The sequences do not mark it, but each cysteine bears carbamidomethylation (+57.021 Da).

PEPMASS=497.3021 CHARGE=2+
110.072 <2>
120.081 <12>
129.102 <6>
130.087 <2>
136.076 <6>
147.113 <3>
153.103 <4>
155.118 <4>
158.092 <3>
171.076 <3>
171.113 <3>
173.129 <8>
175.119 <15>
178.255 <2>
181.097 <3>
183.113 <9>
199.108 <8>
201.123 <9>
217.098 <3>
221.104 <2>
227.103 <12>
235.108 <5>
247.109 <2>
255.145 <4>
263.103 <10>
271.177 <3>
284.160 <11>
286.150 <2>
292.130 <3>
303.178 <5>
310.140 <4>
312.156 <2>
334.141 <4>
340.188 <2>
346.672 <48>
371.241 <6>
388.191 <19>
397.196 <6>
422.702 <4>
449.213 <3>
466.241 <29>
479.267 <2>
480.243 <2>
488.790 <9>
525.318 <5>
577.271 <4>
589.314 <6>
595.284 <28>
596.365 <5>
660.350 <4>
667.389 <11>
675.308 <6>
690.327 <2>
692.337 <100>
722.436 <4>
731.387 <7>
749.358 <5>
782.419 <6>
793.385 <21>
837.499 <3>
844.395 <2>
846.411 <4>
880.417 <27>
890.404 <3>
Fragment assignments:
y_1 +R 175.119
y_7 837.499
b_6 722.436
y_1-NH3 158.092
y_2-NH3 255.145
precursor-NH3^2 488.790
Best hit: RLNLPQPR (prob. 0.90)
PTMs: none; Calculated monoisotopic mass: 992.5879 Da; Precursor mass error: +1.7 ppm; Measured neutral mass: 992.590 Da; Residues whose order the peaks leave open: L2-Q6
Further peaks fit a co-eluting peptide: LSTPEYQR (2+, m/z 497.25): b_2 201.123, y_2 303.178, y_3 466.241, y_4 595.284, y_5 692.337, y_6 793.385, y_7 880.417

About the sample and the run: Biological source: Moorella thermoacetica ATCC 39073. Conditions of this sample: strain: ATCC 39073. The proteins underwent trypsin digestion. How were the spectra acquired? On Orbitrap Fusion Lumos, using HCD.